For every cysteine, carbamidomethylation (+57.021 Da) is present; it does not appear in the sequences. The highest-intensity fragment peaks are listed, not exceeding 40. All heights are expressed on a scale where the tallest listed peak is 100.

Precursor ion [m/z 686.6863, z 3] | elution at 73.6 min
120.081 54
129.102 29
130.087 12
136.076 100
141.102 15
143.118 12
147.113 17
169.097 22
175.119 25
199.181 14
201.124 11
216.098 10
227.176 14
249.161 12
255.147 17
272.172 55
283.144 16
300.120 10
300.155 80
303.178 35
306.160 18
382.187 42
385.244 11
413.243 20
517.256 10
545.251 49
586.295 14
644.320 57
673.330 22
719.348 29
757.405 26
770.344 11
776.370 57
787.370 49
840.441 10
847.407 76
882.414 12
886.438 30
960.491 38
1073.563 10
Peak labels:
175.119  y1 +R
272.172  y2 +P
586.295  y5 +ANE
673.330  y6 +S
787.370  y7 +N
886.438  y8 +V
382.187  b3 +(+26.02)-FAH
545.251  b4 +Y
644.320  b5 +V
757.405  b6 +I
255.147  y2-NH3
770.344  y7-NH3
840.441  b7-H2O
517.256  a4
216.098  int(SQ)
120.081  imm(F)
136.076  imm(Y)
Assignment: (+26.02)-FAHYVITSQVVNSANEPR
Confidence: 0.90
Modified residues: an acetaldehyde adduct on the N-terminus
Calculated mass: 2057.0330 Da
Precursor mass error: +2.0 ppm
Explained intensity: 51%
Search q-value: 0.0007
Neutral mass: 2057.037 Da
Order taken from the database: F1-H3, T7-V10, A14-E16

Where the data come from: Proteolysis: trypsin. Peptides were fragmented with HCD and the spectra were recorded on Q Exactive.